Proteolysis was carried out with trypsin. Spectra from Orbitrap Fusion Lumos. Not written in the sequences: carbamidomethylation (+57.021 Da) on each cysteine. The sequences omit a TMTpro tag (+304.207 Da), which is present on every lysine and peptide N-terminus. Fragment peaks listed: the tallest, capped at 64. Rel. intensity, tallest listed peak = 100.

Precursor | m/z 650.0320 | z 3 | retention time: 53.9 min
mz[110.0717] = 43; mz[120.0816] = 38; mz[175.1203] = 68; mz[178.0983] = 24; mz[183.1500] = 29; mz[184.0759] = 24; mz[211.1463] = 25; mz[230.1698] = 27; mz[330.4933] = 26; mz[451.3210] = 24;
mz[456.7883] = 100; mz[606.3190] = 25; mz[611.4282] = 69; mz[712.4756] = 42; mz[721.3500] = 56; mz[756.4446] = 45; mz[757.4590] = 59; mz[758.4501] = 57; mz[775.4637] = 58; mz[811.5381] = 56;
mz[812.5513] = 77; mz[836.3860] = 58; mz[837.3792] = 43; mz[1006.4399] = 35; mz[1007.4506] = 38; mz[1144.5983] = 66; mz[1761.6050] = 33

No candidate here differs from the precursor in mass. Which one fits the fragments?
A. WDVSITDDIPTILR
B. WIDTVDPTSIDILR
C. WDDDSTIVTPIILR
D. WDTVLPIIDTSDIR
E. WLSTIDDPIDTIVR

Which one? C, WDDDSTIVTPIILR. Matching b and y ions: 3 for A, 1 for B, 7 for C, 2 for D and 1 for E.

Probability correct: 99%
Peaks accounted for: [(611.4282, "y5"), (175.1203, "y1"), (836.3860, "b4"), (721.3500, "b3"), (811.5381, "y7"), (712.4756, "y6"), (1007.4506, "b6-H2O 13C"), (1006.4399, "b6-H2O"), (606.3190, "b2")]